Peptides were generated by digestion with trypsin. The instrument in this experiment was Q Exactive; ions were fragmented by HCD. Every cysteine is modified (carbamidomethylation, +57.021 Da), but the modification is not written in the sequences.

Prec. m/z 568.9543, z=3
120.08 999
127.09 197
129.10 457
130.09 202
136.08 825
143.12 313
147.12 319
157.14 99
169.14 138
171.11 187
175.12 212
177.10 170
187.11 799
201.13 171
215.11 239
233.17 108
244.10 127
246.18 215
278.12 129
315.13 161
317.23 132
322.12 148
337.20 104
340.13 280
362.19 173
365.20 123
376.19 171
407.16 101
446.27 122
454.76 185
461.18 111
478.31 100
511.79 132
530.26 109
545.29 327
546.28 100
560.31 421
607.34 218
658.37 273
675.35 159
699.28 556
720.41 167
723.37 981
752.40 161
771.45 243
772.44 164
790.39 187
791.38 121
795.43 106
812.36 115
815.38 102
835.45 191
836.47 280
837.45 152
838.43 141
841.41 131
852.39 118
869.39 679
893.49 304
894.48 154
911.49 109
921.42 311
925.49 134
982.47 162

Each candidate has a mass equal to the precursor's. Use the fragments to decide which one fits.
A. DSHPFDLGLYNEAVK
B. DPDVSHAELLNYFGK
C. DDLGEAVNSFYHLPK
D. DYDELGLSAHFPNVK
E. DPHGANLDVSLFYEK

Candidate A: DSHPFDLGLYNEAVK. For the b and y ions, the match counts are 12 for A, 0 for B, 0 for C, 1 for D and 1 for E.

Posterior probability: 99%
Ion assignments:
120.08: imm(F)
723.37: y6
136.08: imm(Y)
869.39: b8
699.28: b6
129.10: y1-H2O
560.31: y5
147.12: y1
143.12: LG-CO internal
893.49: y8
340.13: b3
836.47: y7
246.18: y2
130.09: y1-NH3
171.11: LG internal
362.19: y6++
376.19: FDL internal
982.47: b9
315.13: NEA internal
322.12: b3-H2O
317.23: y3
278.12: YN internal
244.10: NE internal
446.27: y4
812.36: b7
407.16: YNE internal